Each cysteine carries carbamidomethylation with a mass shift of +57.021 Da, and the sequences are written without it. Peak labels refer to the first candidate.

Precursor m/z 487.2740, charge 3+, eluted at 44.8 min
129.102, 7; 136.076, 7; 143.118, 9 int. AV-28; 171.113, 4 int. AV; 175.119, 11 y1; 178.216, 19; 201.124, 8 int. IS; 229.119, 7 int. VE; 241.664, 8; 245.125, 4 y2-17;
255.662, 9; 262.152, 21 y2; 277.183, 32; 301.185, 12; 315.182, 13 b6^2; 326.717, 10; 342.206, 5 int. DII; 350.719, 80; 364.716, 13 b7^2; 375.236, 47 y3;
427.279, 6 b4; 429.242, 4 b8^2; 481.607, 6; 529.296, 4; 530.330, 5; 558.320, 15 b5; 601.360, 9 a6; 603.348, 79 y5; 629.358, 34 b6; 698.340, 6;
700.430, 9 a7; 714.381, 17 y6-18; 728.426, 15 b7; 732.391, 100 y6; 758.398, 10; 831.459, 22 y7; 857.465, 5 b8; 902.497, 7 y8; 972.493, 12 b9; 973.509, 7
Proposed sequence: ARKAMAVEDIISR
Conf.: 99%
Mods: none
Precursor mass error: +1.7 ppm
Matched intensity: 68%
Bonds covered: 9 of 12
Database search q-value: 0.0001

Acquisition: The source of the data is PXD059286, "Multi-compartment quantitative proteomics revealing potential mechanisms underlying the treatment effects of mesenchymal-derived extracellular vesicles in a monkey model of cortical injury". Material from Macaca mulatta was analysed. Conditions of this sample: material: depleted plasma; health: cortical injury of primary motor cortex; time: 14 days after injury (before second infusion). Enzyme: trypsin. MS instrument: Orbitrap Fusion Lumos | fragmentation: HCD.